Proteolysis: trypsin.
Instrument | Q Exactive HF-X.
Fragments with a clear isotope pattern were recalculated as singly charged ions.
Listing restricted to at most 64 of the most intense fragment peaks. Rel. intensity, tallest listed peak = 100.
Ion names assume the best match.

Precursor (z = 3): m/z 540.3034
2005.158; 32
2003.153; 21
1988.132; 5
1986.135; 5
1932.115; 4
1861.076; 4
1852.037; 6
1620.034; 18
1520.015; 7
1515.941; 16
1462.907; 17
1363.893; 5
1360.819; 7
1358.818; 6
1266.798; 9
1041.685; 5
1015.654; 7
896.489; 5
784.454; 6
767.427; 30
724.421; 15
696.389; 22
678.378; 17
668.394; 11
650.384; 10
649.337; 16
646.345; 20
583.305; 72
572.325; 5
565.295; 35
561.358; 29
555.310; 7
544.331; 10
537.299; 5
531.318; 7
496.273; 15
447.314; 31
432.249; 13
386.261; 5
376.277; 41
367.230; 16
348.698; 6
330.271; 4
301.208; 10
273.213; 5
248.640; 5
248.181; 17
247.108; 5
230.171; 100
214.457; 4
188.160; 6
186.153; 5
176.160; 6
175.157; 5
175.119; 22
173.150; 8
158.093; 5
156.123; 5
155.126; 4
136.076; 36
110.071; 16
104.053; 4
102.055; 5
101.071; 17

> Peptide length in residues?
A total of 10 residues.

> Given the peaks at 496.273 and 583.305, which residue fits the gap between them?
The gap is 87.032, which matches serine (S), residue mass 87.032.

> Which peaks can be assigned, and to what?
ion	m/z
y1	376.277
y2	447.314
y3	561.358
y4	724.421
b1	367.230
b2	496.273
b2^2	248.640
b3	583.305
b4	696.389
b4^2	348.698
b5	767.427
y3-17	544.331
b3-18	565.295
b4-18	678.378
a3	555.310
a4	668.394
immonium Q	101.071
immonium E	102.055
immonium H	110.071
immonium Y	136.076
tag ion	230.171

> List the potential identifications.
(tmt)-HESLAQYNAK(tmt)
Confidence in the match: 99%